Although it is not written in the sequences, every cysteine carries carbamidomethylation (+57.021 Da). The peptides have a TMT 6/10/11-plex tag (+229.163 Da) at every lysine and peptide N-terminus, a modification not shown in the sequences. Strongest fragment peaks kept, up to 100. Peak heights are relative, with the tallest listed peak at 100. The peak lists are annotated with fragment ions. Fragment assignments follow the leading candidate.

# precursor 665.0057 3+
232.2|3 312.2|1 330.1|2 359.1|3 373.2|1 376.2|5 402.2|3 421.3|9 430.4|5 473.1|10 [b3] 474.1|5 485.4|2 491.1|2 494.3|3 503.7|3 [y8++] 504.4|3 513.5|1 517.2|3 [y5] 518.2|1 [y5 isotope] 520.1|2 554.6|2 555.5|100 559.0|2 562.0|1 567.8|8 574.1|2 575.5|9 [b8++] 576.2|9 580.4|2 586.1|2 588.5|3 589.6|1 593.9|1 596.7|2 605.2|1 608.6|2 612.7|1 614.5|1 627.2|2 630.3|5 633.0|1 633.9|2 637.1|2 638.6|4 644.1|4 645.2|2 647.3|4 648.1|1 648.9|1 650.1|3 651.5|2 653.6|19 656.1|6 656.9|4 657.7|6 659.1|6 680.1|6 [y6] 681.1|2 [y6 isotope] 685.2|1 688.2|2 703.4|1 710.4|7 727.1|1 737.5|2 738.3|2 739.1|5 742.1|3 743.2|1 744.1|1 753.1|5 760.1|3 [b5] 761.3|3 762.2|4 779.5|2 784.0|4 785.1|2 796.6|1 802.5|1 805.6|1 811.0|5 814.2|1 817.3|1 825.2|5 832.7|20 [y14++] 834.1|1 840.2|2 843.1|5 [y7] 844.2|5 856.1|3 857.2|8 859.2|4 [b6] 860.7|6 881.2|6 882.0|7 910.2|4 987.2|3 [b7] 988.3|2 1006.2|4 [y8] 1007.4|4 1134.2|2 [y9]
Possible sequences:
- VSGWTVQYYYDGLGR [very strong, 99%]
Molecular formula: C90[13C]4H134N21[15N]O26; Precursor mass error: +0.4 ppm; Intensity explained: 17%; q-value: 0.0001; Source protein: Teneurin-1 (Tenm1, Q9WTS4); Position in protein: 2247-2261; Order taken from the database: S2-G3, W4-T5, D11-R15

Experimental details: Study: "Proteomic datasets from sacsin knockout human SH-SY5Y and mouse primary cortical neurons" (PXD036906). The sample derives from Mus musculus. The digest was prepared with trypsin. Fragmentation by CID. Fragments were measured at unit resolution, so match them within 0.5 m/z.